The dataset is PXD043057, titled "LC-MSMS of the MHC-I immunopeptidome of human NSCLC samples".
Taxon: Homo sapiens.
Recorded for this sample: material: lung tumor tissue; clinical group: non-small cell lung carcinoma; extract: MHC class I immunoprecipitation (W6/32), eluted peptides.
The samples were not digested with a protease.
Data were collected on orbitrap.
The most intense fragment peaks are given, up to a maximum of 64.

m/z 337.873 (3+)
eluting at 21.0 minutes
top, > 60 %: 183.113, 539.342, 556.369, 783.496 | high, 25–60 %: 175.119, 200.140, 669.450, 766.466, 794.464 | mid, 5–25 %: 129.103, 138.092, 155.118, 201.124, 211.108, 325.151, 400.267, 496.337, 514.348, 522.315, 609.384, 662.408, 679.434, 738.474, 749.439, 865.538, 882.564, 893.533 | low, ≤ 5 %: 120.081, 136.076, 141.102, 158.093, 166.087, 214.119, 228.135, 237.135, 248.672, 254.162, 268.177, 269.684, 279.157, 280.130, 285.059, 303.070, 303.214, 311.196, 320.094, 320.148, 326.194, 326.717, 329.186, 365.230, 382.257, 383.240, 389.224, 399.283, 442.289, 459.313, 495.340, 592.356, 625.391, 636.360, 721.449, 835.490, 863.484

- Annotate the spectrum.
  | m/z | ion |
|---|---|
| 175.119 | y1 +R |
| 303.214 | y2 +K |
| 459.313 | y3 +R |
| 556.369 | y4 +P |
| 669.450 | y5 +I |
| 783.496 | y6 +N |
| 882.564 | y7 +V |
| 158.093 | y1-17 |
| 442.289 | y3-17 |
| 539.342 | y4-17 |
| 326.717 | y5-17^2+ |
| 766.466 | y6-17 |
| 865.538 | y7-17 |
| 211.108 | b2-18 |
| 325.151 | b3-18 |
| 201.124 | a2 |
| 200.140 | int(NI-28) |
| 214.119 | int(VN) |
| 228.135 | int(NI) |
| 254.162 | int(PR) |
| 382.257 | int(PRK) |
| 495.340 | int(IPRK) |

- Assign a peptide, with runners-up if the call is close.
  EVNIPRKR
Confidence in the match: 99%

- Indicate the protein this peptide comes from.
  Protein pelota homolog (PELO, Q9BRX2), residues 164 to 171.